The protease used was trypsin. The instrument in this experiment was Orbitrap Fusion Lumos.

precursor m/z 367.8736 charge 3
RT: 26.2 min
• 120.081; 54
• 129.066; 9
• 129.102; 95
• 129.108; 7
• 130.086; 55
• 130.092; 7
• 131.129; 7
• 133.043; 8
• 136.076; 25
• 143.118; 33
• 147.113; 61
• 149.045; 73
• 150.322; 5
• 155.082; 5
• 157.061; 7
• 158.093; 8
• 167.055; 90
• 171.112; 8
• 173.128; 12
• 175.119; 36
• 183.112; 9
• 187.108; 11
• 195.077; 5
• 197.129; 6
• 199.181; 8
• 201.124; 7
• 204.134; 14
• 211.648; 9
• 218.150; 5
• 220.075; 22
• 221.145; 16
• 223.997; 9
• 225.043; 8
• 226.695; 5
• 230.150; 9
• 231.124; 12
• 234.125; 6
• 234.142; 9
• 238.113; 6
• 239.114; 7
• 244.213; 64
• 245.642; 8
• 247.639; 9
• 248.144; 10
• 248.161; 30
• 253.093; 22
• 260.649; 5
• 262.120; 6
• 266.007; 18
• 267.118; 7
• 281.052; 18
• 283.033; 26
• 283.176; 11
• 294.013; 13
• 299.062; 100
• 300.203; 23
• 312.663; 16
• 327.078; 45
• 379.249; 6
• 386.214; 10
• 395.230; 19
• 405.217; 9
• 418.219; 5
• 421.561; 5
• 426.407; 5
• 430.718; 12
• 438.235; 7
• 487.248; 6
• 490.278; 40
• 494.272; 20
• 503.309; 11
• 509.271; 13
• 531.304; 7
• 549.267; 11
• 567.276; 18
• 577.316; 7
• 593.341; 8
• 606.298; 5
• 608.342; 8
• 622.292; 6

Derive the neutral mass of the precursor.
The m/z less the proton mass (1.00728), all multiplied by 3, is 1100.599 Da.

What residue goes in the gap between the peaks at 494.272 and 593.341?
Here the gap is 99.069, a match for valine (V) with its residue mass of 99.068.

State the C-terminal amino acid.
K (lysine).

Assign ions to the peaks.
147.113 y1+; 248.161 y2+; 395.230 y3+; 509.271 y4+; 608.342 y5+; 430.718 y7++; 379.249 b3+; 494.272 b4+; 247.639 b4++; 593.341 b5+; 129.102 y1-H2O+; 130.086 y1-NH3+; 230.150 y2-H2O+; 120.081 Imm-F

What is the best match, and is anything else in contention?
LKHDVNFTK
Match confidence: 0.99
Other candidates: none

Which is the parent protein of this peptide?
Myosin heavy chain (EHI_140720, C4M3P4), residues 1035 to 1043.

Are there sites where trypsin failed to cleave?
n = 1; after K2.

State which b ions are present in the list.
b3, b4 and b5.